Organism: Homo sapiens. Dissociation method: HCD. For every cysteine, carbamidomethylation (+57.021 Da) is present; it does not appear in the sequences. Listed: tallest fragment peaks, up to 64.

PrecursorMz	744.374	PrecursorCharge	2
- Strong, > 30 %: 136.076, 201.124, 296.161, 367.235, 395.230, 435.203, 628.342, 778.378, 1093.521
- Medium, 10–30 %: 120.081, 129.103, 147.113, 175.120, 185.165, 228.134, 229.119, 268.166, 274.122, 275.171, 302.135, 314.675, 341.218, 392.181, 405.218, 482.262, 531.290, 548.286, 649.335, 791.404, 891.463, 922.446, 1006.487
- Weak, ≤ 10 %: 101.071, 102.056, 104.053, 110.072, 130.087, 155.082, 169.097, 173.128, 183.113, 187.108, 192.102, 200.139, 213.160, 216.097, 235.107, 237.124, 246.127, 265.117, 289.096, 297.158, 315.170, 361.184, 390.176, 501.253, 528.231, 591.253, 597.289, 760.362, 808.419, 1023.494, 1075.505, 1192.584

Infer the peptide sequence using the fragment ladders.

With a charge of 2+, the precursor at m/z 744.374 amounts to 1486.733 Da as a neutral molecule.

y ladder from the C-terminus, baseline water + proton = 19.018:
y1 147.113: +128.095 = K
y(n) 275.171: +128.058 = tentatively Q, or A + G, order unknown
y(n) 435.203: +160.032 = C(+57.02)
y(n) 548.286: +113.083 = L/I
y(n) 649.335: +101.049 = T
y(n) 778.378: +129.043 = E
y(n) 891.463: +113.085 = L/I
y(n) 1006.487: +115.024 = D
y(n) 1093.521: +87.034 = S
y(n) 1192.584: +99.063 = V
End of the y ladder to MH+: 295.16 = unidentified residues

The b series goes from the N-terminus, and its starting value is a proton (1.007):
b(n) 296.161: +295.154 = unidentified residues
b(n) 395.230: +99.069 = V
b(n) 482.262: +87.032 = S
b(n) 597.289: +115.027 = D

Together the steps give [gap 295.154]VSDLETLC[gap 128.058]K, with each open stretch written as its mass. I and L are not distinguished.

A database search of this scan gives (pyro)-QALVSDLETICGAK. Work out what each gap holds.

Gap 295.154 -> (pyro)-QAL (295.153)
Gap 128.058 -> GA (128.059)
Its calculated mass is 1486.734 Da, and the precursor gives 1486.733.

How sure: 99%
Fragment matches: 101.071 (imm. Q) | 102.056 (imm. E) | 129.103 (y1-H2O) | 130.087 (y1-NH3) | 147.113 (y1) | 155.082 (a2) | 169.097 (int. VS-H2O) | 185.165 (int. LV-CO) | 187.108 (int. VS) | 200.139 (y2-H2O) | 201.124 (y2-NH3) | 213.160 (int. LV) | 229.119 (int. DL) | 246.127 (int. IC-CO) | 268.166 (a3) | 274.122 (int. IC) | 275.171 (y3) | 289.096 (int. CGA) | 296.161 (b3) | 302.135 (int. VSD) | 367.235 (a4) | 395.230 (b4) | 435.203 (y4) | 482.262 (b5) | 548.286 (y5) | 597.289 (b6) | 649.335 (y6) | 760.362 (y7-H2O) | 778.378 (y7) | 891.463 (y8) | 922.446 (b9-H2O) | 1006.487 (y9) | 1075.505 (y10-H2O) | 1093.521 (y10) | 1192.584 (y11)